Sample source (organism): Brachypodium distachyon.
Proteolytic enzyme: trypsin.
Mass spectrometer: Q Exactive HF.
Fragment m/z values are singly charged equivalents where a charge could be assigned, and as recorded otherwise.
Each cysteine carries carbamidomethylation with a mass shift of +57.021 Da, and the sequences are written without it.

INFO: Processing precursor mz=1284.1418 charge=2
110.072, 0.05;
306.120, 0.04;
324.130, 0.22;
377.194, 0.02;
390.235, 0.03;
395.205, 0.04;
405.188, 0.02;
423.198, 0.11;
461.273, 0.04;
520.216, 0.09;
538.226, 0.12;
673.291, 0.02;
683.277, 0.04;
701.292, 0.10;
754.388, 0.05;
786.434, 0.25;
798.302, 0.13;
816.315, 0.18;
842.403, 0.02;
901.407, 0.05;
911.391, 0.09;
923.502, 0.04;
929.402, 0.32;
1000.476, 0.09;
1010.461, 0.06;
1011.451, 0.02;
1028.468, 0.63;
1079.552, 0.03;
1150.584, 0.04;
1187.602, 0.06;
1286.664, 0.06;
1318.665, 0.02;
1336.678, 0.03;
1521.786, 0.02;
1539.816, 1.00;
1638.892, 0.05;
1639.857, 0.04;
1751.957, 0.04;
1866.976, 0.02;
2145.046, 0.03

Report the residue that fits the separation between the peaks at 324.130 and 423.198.
Taking the difference yields 99.068, in agreement with valine (V), residue mass 99.068.

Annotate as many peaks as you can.
390.235	y4
461.273	y5
786.434	y8
923.502	y9
1187.602	y11
1286.664	y12
1539.816	y15
1638.892	y16
1751.957	y17
1866.976	y18
324.130	b3
423.198	b4
538.226	b5
701.292	b6
816.315	b7
929.402	b8
1028.468	b9
1521.786	y15-H2O
306.120	b3-H2O
405.188	b4-H2O
520.216	b5-H2O
683.277	b6-H2O
798.302	b7-H2O
911.391	b8-H2O
1010.461	b9-H2O
395.205	a4
673.291	a6
901.407	a8
1000.476	a9
110.072	imm(H)

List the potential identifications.
* EGHVDYDLVPGVVYTHPEVASVGK, secure

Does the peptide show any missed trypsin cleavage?
It has none.

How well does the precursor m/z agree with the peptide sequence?
The error is -0.5 ppm, given a calculated m/z of 1284.1425.

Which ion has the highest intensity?
The annotation at m/z 1539.816 is y15, which stands for the last 15 residues (PGVVYTHPEVASVGK), charge 1+.